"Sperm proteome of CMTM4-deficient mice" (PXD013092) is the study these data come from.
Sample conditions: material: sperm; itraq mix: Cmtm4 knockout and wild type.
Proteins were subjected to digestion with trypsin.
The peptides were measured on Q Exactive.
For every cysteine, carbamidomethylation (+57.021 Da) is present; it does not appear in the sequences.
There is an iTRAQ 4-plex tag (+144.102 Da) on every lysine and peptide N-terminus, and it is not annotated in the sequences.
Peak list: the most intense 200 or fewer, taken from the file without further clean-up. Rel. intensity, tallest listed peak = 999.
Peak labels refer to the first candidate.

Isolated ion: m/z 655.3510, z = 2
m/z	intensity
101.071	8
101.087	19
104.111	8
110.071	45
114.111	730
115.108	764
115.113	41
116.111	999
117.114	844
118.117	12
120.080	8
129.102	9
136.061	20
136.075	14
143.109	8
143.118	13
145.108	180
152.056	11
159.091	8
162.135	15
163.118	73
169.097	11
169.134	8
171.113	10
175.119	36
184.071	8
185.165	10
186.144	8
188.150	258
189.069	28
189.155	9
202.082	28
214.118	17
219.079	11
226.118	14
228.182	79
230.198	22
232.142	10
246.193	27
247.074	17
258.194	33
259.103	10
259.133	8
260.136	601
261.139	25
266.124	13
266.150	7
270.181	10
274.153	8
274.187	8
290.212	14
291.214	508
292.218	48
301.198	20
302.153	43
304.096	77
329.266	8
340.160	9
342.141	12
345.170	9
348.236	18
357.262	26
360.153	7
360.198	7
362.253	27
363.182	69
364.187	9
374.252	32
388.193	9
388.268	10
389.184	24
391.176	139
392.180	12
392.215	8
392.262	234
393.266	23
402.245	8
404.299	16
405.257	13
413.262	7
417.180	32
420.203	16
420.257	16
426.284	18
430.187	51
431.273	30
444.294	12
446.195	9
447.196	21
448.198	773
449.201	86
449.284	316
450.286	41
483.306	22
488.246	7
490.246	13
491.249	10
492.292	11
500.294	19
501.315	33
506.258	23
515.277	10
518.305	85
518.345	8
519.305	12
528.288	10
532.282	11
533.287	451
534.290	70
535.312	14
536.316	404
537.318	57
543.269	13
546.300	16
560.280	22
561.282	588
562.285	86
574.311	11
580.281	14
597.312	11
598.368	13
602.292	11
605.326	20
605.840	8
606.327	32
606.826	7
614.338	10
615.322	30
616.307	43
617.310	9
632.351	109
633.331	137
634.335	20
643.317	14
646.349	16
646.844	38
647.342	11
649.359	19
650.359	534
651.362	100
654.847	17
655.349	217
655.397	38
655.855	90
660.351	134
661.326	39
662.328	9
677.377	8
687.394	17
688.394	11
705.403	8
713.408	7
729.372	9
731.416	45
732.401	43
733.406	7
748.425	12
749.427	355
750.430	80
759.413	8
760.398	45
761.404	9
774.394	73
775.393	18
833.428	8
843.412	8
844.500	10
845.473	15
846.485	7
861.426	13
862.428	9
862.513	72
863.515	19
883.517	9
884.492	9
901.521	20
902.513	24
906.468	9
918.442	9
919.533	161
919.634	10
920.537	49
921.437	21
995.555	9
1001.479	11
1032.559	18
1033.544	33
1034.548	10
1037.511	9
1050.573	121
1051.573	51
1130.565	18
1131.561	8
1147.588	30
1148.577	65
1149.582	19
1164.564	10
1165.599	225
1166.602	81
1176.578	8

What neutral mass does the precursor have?
Result 1308.687 Da; calc: (m/z − 1.00728) × 2.

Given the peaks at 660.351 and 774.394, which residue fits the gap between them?
Observed difference: 114.043. Matching residue: asparagine (N). Residue mass: 114.043.

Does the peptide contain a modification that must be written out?
No modifications to list.

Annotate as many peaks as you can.
y1 +K = 291.214; y2 +T = 392.262; y3 +G = 449.284; y4 +S = 536.316; y5 +N = 650.359; y6 +V = 749.427; y7 +L = 862.513; y8 +G = 919.533; y9 +M = 1050.573; b1 +D = 260.136; b2 +M = 391.176; b3 +G = 448.198; b4 +L = 561.282; b5 +V = 660.351; b6 +N = 774.394; b7 +S = 861.426; b8 +G = 918.442; y1-NH3 = 274.187; y2-H2O = 374.252; y3-H2O = 431.273; y4-H2O = 518.305; y5-H2O = 632.351; y5-NH3 = 633.331; y6-H2O = 731.416; y6-NH3 = 732.401; y7-H2O = 844.500; y8-H2O = 901.521; y8-NH3 = 902.513; y9-H2O = 1032.559; y9-NH3 = 1033.544; b3-H2O = 430.187; b4-H2O = 543.269; b7-H2O = 843.412; b9-H2O = 1001.479; a1 = 232.142; a2 = 363.182; a3 = 420.203; a4 = 533.287; a7 = 833.428; prec-H2O(2+) = 646.349; prec-NH3(2+) = 646.844; int(GL-CO) = 143.118; int(GL) = 171.113; int(NS-H2O) = 184.071; int(MG) = 189.069; int(NS) = 202.082; int(VN) = 214.118; int(NSG) = 259.103; int(GLV) = 270.181; int(MGL) = 302.153; int(NSGT) = 360.153; whole tag = 145.108; reporter = 114.111; reporter = 115.108; reporter = 115.113; reporter = 116.111; reporter = 117.114; reporter iso1 = 118.117; b1 iso1 = 261.139; y1 iso1 = 292.218; a2 iso1 = 364.187; b2 iso1 = 392.180; y2 iso1 = 393.266; b3 iso1 = 449.201; y3 iso1 = 450.286; y4-H2O iso1 = 519.305; a4 iso1 = 534.290; y4 iso1 = 537.318; b4 iso1 = 562.285; y5-NH3 iso1 = 634.335; prec-NH3(2+) iso1 = 647.342; y5 iso1 = 651.362; y6-NH3 iso1 = 733.406; y6 iso1 = 750.430; b6 iso1 = 775.393; b7 iso1 = 862.428; y7 iso1 = 863.515; y8 iso1 = 920.537; y9-NH3 iso1 = 1034.548; y9 iso1 = 1051.573

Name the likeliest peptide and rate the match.
1. DMGLVNSGTK, firm

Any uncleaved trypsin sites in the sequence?
Count: 0.